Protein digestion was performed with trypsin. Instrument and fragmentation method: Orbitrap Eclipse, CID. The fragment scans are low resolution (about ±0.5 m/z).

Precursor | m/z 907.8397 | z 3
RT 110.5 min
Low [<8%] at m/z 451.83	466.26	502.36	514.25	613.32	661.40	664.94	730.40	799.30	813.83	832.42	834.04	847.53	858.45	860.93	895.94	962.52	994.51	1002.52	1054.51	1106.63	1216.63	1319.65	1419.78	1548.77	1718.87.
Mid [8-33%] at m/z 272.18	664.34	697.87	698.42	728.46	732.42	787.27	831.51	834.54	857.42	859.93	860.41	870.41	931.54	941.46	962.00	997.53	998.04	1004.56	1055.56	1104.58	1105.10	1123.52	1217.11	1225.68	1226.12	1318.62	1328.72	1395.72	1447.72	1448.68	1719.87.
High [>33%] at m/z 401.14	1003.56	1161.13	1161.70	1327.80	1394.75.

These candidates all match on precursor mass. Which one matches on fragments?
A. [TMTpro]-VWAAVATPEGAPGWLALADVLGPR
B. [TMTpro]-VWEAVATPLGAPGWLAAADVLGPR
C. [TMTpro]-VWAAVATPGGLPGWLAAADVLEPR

Best fit: C
Matched b and y fragment ions: 7 for A, 7 for B and 18 for C.

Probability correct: 99%
Peaks accounted for: 272.18 -> y2, 401.14 -> y3, 514.25 -> y4, 613.32 -> y5, 728.46 -> y6, 799.30 -> y7, 870.41 -> y8, 941.46 -> y9, 1054.51 -> y10, 1394.75 -> y13, 697.87 -> y13++, 1718.87 -> y17, 860.41 -> y17++, 661.40 -> b3, 732.42 -> b4, 831.51 -> b5, 451.83 -> b6++, 1003.56 -> b7, 502.36 -> b7++, 1327.80 -> b11, 834.54 -> b14++, 962.00 -> b17++, 998.04 -> b18++, 1055.56 -> b19++, 1104.58 -> b20++, 1161.13 -> b21++, 1225.68 -> b22++, 1216.63 -> b22-H2O++, 832.42 -> b5 isotope, 1004.56 -> b7 isotope, 1328.72 -> b11 isotope, 1395.72 -> y13 isotope